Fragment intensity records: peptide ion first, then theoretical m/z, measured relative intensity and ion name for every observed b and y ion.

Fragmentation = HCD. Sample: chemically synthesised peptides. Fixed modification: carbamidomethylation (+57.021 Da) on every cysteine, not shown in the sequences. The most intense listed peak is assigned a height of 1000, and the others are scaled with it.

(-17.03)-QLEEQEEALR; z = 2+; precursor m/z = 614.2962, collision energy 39
```text
m/z = 175.119; intensity = 1000; label = y1
m/z = 225.123; intensity = 360; label = b2
m/z = 288.203; intensity = 310; label = y2
m/z = 354.166; intensity = 380; label = b3
m/z = 359.240; intensity = 370; label = y3
m/z = 488.283; intensity = 480; label = y4
m/z = 617.325; intensity = 530; label = y5
m/z = 745.384; intensity = 280; label = y6
m/z = 874.427; intensity = 210; label = y7
```

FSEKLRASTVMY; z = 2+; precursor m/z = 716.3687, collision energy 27
```text
m/z = 182.081; intensity = 500; label = y1
m/z = 235.108; intensity = 143; label = b2
m/z = 313.122; intensity = 714; label = y2
m/z = 364.150; intensity = 36; label = b3
m/z = 460.253; intensity = 36; label = b8++
m/z = 510.777; intensity = 214; label = b9++
m/z = 534.797; intensity = 71; label = y9++
m/z = 560.311; intensity = 1000; label = b10++
m/z = 599.318; intensity = 71; label = y10++
m/z = 605.329; intensity = 71; label = b5
m/z = 625.832; intensity = 929; label = b11++
m/z = 642.834; intensity = 107; label = y11++
m/z = 761.430; intensity = 71; label = b6
m/z = 827.408; intensity = 143; label = y7
m/z = 832.468; intensity = 36; label = b7
m/z = 919.500; intensity = 107; label = b8
m/z = 940.492; intensity = 250; label = y8
m/z = 1020.547; intensity = 214; label = b9
m/z = 1068.587; intensity = 143; label = y9
m/z = 1119.616; intensity = 964; label = b10
m/z = 1197.630; intensity = 107; label = y10
m/z = 1250.656; intensity = 286; label = b11
```

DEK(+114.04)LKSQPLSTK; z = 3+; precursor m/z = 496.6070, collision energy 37
```text
m/z = 147.113; intensity = 250; label = y1
m/z = 245.077; intensity = 150; label = b2
m/z = 248.160; intensity = 230; label = y2
m/z = 273.168; intensity = 200; label = y5++
m/z = 335.193; intensity = 530; label = y3
m/z = 337.198; intensity = 10; label = y6++
m/z = 408.217; intensity = 30; label = b6++
m/z = 444.761; intensity = 110; label = y8++
m/z = 448.277; intensity = 180; label = y4
m/z = 487.215; intensity = 150; label = b3
m/z = 501.303; intensity = 90; label = y9++
m/z = 545.329; intensity = 1000; label = y5
m/z = 600.299; intensity = 60; label = b4
m/z = 622.372; intensity = 110; label = y10++
m/z = 673.388; intensity = 30; label = y6
m/z = 686.893; intensity = 10; label = y11++
m/z = 760.420; intensity = 300; label = y7
m/z = 815.426; intensity = 20; label = b6
m/z = 888.515; intensity = 120; label = y8
m/z = 943.484; intensity = 20; label = b7
m/z = 1001.599; intensity = 50; label = y9
```

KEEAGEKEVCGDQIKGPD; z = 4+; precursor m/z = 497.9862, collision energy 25
```text
m/z = 134.045; intensity = 343; label = y1
m/z = 231.098; intensity = 114; label = y2
m/z = 265.153; intensity = 143; label = y5++
m/z = 288.119; intensity = 229; label = y3
m/z = 329.182; intensity = 143; label = y6++
m/z = 386.695; intensity = 29; label = y7++
m/z = 387.187; intensity = 114; label = b3
m/z = 387.513; intensity = 29; label = b10+++
m/z = 415.206; intensity = 57; label = y8++
m/z = 416.214; intensity = 1000; label = y4
m/z = 444.863; intensity = 114; label = b12+++
m/z = 451.217; intensity = 171; label = b8++
m/z = 458.225; intensity = 86; label = b4
m/z = 492.233; intensity = 743; label = y13+++
m/z = 500.751; intensity = 886; label = b9++
m/z = 515.246; intensity = 57; label = b5
m/z = 529.298; intensity = 971; label = y5
m/z = 580.766; intensity = 486; label = b10++
m/z = 586.949; intensity = 400; label = b16+++
m/z = 609.277; intensity = 343; label = y11++
m/z = 619.300; intensity = 86; label = b17+++
m/z = 620.948; intensity = 571; label = y17+++
m/z = 644.289; intensity = 114; label = b6
m/z = 657.357; intensity = 314; label = y6
m/z = 666.790; intensity = 857; label = b12++
m/z = 730.820; intensity = 428; label = b13++
m/z = 772.384; intensity = 57; label = y7
m/z = 787.362; intensity = 86; label = b14++
m/z = 829.405; intensity = 86; label = y8
```

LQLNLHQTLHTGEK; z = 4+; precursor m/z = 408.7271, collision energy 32
```text
m/z = 147.113; intensity = 660; label = y1
m/z = 242.150; intensity = 440; label = b2
m/z = 276.155; intensity = 120; label = y2
m/z = 286.145; intensity = 270; label = y5++
m/z = 333.177; intensity = 470; label = y3
m/z = 342.687; intensity = 40; label = y6++
m/z = 350.849; intensity = 90; label = y9+++
m/z = 355.234; intensity = 20; label = b3
m/z = 388.544; intensity = 60; label = y10+++
m/z = 393.211; intensity = 50; label = y7++
m/z = 426.558; intensity = 90; label = y11+++
m/z = 434.225; intensity = 1000; label = y4
m/z = 452.918; intensity = 20; label = b12+++
m/z = 457.241; intensity = 90; label = y8++
m/z = 464.253; intensity = 70; label = y12+++
m/z = 469.277; intensity = 30; label = b4
m/z = 495.932; intensity = 120; label = b13+++
m/z = 525.770; intensity = 820; label = y9++
m/z = 571.283; intensity = 560; label = y5
m/z = 582.312; intensity = 170; label = y10++
m/z = 639.333; intensity = 230; label = y11++
m/z = 684.367; intensity = 170; label = y6
m/z = 695.875; intensity = 40; label = y12++
m/z = 785.415; intensity = 320; label = y7
m/z = 913.474; intensity = 290; label = y8
m/z = 948.526; intensity = 10; label = b8
m/z = 1050.533; intensity = 60; label = y9
```

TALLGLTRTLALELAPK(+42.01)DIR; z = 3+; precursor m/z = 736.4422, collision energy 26
```text
m/z = 173.092; intensity = 140; label = b2
m/z = 175.119; intensity = 40; label = y1
m/z = 286.176; intensity = 260; label = b3
m/z = 288.203; intensity = 130; label = y2
m/z = 335.698; intensity = 250; label = y5++
m/z = 371.216; intensity = 160; label = y6++
m/z = 399.260; intensity = 60; label = b4
m/z = 520.827; intensity = 50; label = b10++
m/z = 556.345; intensity = 270; label = b11++
m/z = 612.887; intensity = 160; label = b12++
m/z = 670.388; intensity = 1000; label = y5
m/z = 677.409; intensity = 300; label = b13++
m/z = 733.951; intensity = 40; label = b14++
m/z = 741.425; intensity = 540; label = y6
m/z = 769.469; intensity = 40; label = b15++
m/z = 819.981; intensity = 140; label = y14++
m/z = 826.515; intensity = 60; label = b8
m/z = 854.509; intensity = 360; label = y7
m/z = 905.033; intensity = 780; label = y16++
m/z = 927.562; intensity = 70; label = b9
m/z = 961.575; intensity = 380; label = y17++
m/z = 983.552; intensity = 190; label = y8
m/z = 1018.117; intensity = 200; label = y18++
m/z = 1040.646; intensity = 150; label = b10
m/z = 1096.636; intensity = 60; label = y9
m/z = 1111.683; intensity = 220; label = b11
m/z = 1167.673; intensity = 60; label = y10
m/z = 1353.810; intensity = 180; label = b13
```

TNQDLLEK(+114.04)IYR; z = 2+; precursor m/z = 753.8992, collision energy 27
```text
m/z = 175.119; intensity = 250; label = y1
m/z = 216.098; intensity = 370; label = b2
m/z = 338.182; intensity = 480; label = y2
m/z = 344.156; intensity = 210; label = b3
m/z = 451.266; intensity = 350; label = y3
m/z = 459.183; intensity = 350; label = b4
m/z = 468.269; intensity = 20; label = y6++
m/z = 524.811; intensity = 20; label = y7++
m/z = 572.267; intensity = 210; label = b5
m/z = 646.354; intensity = 320; label = y9++
m/z = 685.352; intensity = 130; label = b6
m/z = 693.404; intensity = 470; label = y4
m/z = 703.375; intensity = 170; label = y10++
m/z = 814.394; intensity = 70; label = b7
m/z = 822.447; intensity = 960; label = y5
m/z = 935.531; intensity = 1000; label = y6
m/z = 1048.615; intensity = 520; label = y7
m/z = 1056.532; intensity = 90; label = b8
m/z = 1163.642; intensity = 780; label = y8
m/z = 1169.616; intensity = 90; label = b9
m/z = 1291.700; intensity = 360; label = y9
m/z = 1332.679; intensity = 50; label = b10
```

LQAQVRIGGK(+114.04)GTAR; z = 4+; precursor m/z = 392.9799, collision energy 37
```text
m/z = 175.119; intensity = 420; label = y1
m/z = 242.150; intensity = 160; label = b2
m/z = 246.156; intensity = 160; label = y2
m/z = 313.187; intensity = 20; label = b3
m/z = 323.685; intensity = 50; label = y5++
m/z = 347.204; intensity = 180; label = y3
m/z = 352.196; intensity = 20; label = y6++
m/z = 389.232; intensity = 20; label = b10+++
m/z = 404.225; intensity = 1000; label = y4
m/z = 437.249; intensity = 10; label = y8++
m/z = 441.921; intensity = 60; label = b12+++
m/z = 515.299; intensity = 130; label = y9++
m/z = 564.833; intensity = 360; label = y10++
m/z = 628.863; intensity = 170; label = y11++
m/z = 646.363; intensity = 120; label = y5
m/z = 662.378; intensity = 10; label = b12++
m/z = 664.381; intensity = 80; label = y12++
m/z = 703.385; intensity = 140; label = y6
m/z = 760.406; intensity = 100; label = y7
m/z = 873.490; intensity = 70; label = y8
```

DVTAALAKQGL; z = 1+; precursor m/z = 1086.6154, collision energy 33
```text
m/z = 132.102; intensity = 20; label = y1
m/z = 215.103; intensity = 60; label = b2
m/z = 316.150; intensity = 130; label = b3
m/z = 317.182; intensity = 120; label = y3
m/z = 387.187; intensity = 340; label = b4
m/z = 445.277; intensity = 490; label = y4
m/z = 458.225; intensity = 1000; label = b5
m/z = 516.314; intensity = 270; label = y5
m/z = 571.309; intensity = 360; label = b6
m/z = 629.398; intensity = 100; label = y6
m/z = 642.346; intensity = 180; label = b7
m/z = 700.435; intensity = 60; label = y7
m/z = 770.441; intensity = 20; label = b8
m/z = 771.472; intensity = 30; label = y8
m/z = 872.520; intensity = 20; label = y9
m/z = 898.499; intensity = 270; label = b9
m/z = 955.521; intensity = 60; label = b10
```

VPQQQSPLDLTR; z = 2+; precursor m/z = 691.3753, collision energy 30
```text
m/z = 175.119; intensity = 40; label = y1
m/z = 197.128; intensity = 90; label = b2
m/z = 276.167; intensity = 30; label = y2
m/z = 325.187; intensity = 50; label = b3
m/z = 357.711; intensity = 10; label = y6++
m/z = 389.251; intensity = 130; label = y3
m/z = 453.246; intensity = 60; label = b4
m/z = 504.278; intensity = 50; label = y4
m/z = 581.304; intensity = 60; label = b5
m/z = 593.315; intensity = 50; label = y10++
m/z = 617.362; intensity = 10; label = y5
m/z = 641.841; intensity = 1000; label = y11++
m/z = 668.336; intensity = 30; label = b6
m/z = 714.414; intensity = 250; label = y6
m/z = 801.446; intensity = 250; label = y7
m/z = 929.505; intensity = 180; label = y8
m/z = 993.500; intensity = 30; label = b9
m/z = 1057.564; intensity = 220; label = y9
m/z = 1185.622; intensity = 130; label = y10
```

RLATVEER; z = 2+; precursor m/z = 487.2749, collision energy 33
```text
m/z = 175.119; intensity = 1000; label = y1
m/z = 270.192; intensity = 40; label = b2
m/z = 304.162; intensity = 430; label = y2
m/z = 442.277; intensity = 100; label = b4
m/z = 541.346; intensity = 180; label = b5
m/z = 633.320; intensity = 50; label = y5
m/z = 670.388; intensity = 540; label = b6
m/z = 704.357; intensity = 320; label = y6
m/z = 799.431; intensity = 520; label = b7
m/z = 817.441; intensity = 430; label = y7
```

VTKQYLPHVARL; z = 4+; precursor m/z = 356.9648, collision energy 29
```text
m/z = 132.102; intensity = 50; label = y1
m/z = 201.123; intensity = 50; label = b2
m/z = 288.203; intensity = 30; label = y2
m/z = 298.187; intensity = 400; label = y5++
m/z = 346.714; intensity = 990; label = y6++
m/z = 359.240; intensity = 350; label = y3
m/z = 408.912; intensity = 200; label = y10+++
m/z = 442.594; intensity = 180; label = y11+++
m/z = 458.309; intensity = 650; label = y4
m/z = 484.787; intensity = 100; label = y8++
m/z = 548.817; intensity = 120; label = y9++
m/z = 595.367; intensity = 330; label = y5
m/z = 612.864; intensity = 30; label = y10++
m/z = 620.340; intensity = 20; label = b5
m/z = 692.420; intensity = 1000; label = y6
m/z = 805.504; intensity = 150; label = y7
m/z = 968.568; intensity = 50; label = y8
```